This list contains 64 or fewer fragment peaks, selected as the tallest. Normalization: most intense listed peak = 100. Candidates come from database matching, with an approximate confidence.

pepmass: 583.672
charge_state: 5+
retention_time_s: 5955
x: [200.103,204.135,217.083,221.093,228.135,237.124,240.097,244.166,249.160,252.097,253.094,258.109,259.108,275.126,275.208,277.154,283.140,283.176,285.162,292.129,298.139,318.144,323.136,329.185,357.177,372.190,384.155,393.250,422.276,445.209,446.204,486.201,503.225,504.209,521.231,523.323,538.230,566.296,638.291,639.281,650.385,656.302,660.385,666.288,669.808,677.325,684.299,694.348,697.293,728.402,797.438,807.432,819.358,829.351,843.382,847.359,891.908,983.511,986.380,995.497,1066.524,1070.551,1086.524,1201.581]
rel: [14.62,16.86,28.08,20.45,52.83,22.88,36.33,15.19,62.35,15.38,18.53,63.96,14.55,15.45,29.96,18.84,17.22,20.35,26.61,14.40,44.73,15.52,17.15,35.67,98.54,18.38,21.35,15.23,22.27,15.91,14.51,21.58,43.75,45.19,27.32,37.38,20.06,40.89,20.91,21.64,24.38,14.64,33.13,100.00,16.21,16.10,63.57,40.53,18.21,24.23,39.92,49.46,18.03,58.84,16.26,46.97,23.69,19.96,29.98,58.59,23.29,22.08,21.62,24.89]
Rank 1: QATYGYYLGNPAEFHDSSDHHTFKK selected as M+1 (prob. 90%)
Molecular formula: C132H181N35O41 | Theoretical neutral mass: 2912.3154 Da | Bond coverage: 14 of 24 | Protein's organism: Homo sapiens | Observed mass: 2913.324 Da (M+1 peak) | Order not shown by the fragments: Q1-A2, T3-G5, L8-N10, A12-F14, S17-D19
Marked peaks:
200.103,b2
275.208,y2
283.140,b3-H2O
298.139,internal PAE
384.155,internal YGY
422.276,y3
445.209,internal PAEF
446.204,b4-H2O
503.225,b5-H2O
504.209,b5-NH3
521.231,b5
523.323,y4
656.302,a6
660.385,y5
666.288,b6-H2O
669.808,y11++
684.299,b6
697.293,internal PAEFHD
797.438,y6
829.351,b7-H2O
843.382,y14++
847.359,b7
891.908,y15++
1086.524,y9
1201.581,y10

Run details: Sample organism: Homo sapiens. Conditions of this sample: material: cell line; strain: OVKATE. The sample was digested using trypsin. Acquired with HCD fragmentation.